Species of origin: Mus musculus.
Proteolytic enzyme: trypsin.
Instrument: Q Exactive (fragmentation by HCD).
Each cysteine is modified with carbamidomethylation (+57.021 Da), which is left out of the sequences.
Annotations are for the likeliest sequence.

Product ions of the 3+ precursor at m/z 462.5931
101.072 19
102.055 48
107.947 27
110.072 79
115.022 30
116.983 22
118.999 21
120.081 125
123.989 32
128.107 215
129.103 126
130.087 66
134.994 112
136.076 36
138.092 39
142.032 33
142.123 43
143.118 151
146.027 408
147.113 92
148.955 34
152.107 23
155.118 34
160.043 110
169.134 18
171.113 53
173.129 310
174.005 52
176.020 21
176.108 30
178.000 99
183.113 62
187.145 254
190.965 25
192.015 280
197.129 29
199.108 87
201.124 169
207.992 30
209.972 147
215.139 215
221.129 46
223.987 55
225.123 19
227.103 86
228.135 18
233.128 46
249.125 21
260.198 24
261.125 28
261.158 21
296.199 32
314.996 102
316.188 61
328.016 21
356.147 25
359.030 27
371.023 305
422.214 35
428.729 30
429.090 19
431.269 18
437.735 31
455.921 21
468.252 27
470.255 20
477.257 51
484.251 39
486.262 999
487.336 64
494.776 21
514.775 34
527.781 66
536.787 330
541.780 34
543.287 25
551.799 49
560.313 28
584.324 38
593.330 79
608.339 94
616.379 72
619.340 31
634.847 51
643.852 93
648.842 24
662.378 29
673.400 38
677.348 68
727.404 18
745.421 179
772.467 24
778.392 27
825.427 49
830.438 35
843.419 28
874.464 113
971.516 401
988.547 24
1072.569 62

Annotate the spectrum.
{"147.113": "y1 +K", "260.198": "y2 +L", "487.336": "y4 +AR", "616.379": "y5 +E", "745.421": "y6 +E", "874.464": "y7 +E", "437.735": "y7^2", "971.516": "y8 +P", "486.262": "y8^2", "1072.569": "y9 +T", "536.787": "y9^2", "593.330": "y10^2 +L", "643.852": "y11^2 +T", "201.124": "b2 +VT", "129.103": "y1-H2O", "130.087": "y1-NH3", "727.404": "y6-H2O", "428.729": "y7-H2O^2", "477.257": "y8-H2O^2", "527.781": "y9-H2O^2", "584.324": "y10-H2O^2", "634.847": "y11-H2O^2", "183.113": "b2-H2O", "296.199": "b3-H2O", "173.129": "a2", "171.113": "internal TP-CO", "187.145": "internal TL-CO", "197.129": "internal TL-H2O", "199.108": "internal TP", "215.139": "internal TL", "227.103": "internal PE", "316.188": "internal TLT", "356.147": "internal PEE", "102.055": "imm E"}

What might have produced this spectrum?
1. VTLTPEEEARLK - 0.99

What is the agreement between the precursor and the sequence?
The expected m/z is 462.5927, making the error +0.9 ppm.

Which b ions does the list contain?
b2.

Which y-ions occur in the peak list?
y1, y2, y4, y5, y6, y7, y8, y9, y10 and y11.

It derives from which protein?
L-lactate dehydrogenase A chain (Ldha, P06151), residues 306 to 317.